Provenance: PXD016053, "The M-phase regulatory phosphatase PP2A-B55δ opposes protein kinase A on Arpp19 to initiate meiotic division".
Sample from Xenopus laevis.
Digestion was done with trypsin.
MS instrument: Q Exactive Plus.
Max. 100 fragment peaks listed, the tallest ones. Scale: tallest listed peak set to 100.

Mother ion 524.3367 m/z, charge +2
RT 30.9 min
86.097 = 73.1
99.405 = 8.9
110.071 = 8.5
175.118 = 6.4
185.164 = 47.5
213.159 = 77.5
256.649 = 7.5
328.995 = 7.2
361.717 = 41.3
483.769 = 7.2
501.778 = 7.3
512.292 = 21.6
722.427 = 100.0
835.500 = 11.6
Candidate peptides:
1. VLIPLHTVR: high
Modified residues: none | Intensity explained: 90% | Observed mass: 1046.659 Da
Marked peaks: 175.118 y1 | 512.292 y4 | 256.649 y4²⁺ | 722.427 y6 | 361.717 y6²⁺ | 213.159 b2 | 185.164 a2 | 86.097 immonium L/I | 110.071 immonium H